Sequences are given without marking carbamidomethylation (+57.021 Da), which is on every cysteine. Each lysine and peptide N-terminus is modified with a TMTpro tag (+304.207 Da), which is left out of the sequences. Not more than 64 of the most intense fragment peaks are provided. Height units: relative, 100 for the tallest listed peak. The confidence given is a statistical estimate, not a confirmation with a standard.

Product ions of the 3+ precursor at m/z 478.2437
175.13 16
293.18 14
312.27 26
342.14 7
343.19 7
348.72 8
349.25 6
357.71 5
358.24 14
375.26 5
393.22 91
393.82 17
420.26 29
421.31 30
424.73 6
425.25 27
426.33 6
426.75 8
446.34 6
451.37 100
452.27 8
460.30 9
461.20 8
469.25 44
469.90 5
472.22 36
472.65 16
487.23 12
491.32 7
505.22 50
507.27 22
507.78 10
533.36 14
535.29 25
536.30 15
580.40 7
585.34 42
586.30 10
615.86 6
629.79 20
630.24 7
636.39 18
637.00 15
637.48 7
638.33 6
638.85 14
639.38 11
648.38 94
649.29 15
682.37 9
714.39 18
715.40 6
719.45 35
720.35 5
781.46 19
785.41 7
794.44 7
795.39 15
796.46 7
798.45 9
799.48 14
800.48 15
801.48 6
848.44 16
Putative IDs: {"DLDAECLHR": 0.99}
Mods: only the fixed ones | Monoisotopic mass: 1431.7101 Da | Share of listed intensity explained: 53% | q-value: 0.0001 | From protein: Keratin, type II cytoskeletal 80 (KRT80, Q6KB66) | Taxon: Homo sapiens | Observed mass: 1431.709 Da | Stretches of unproven order: none
Peak identities: y(1) at 175.13; y(4)²⁺ at 293.18; y(2) at 312.27; y(5)-H2O²⁺ at 348.72; y(5)²⁺ at 357.71; y(6)²⁺ at 393.22; b(1) at 420.26; b(5)²⁺ at 424.73; y(3) at 425.25; y(3) 13C at 426.33; prec-H2O³⁺ at 472.22; b(6)²⁺ or a(2) at 505.22; y(8)²⁺ at 507.27; b(2) at 533.36; y(4) at 585.34; y(4) 13C at 586.30; b(8)²⁺ at 629.79; b(3) at 648.38; b(3) 13C at 649.29; y(5) at 714.39; y(5) 13C at 715.40; b(4) at 719.45; b(4) 13C at 720.35; y(6) at 785.41; b(5) at 848.44

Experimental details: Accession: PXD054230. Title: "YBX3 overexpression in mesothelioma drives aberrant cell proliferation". Sample organism: Homo sapiens. Sample details: material: cultured cells; mixed conditions: mesothelioma patient-derived cell lines 7T, 8T, 13T and healthy primary control cells. Cleaved with trypsin. Measured on Orbitrap Fusion Lumos (CID). Fragment m/z values are accurate only to about 0.5.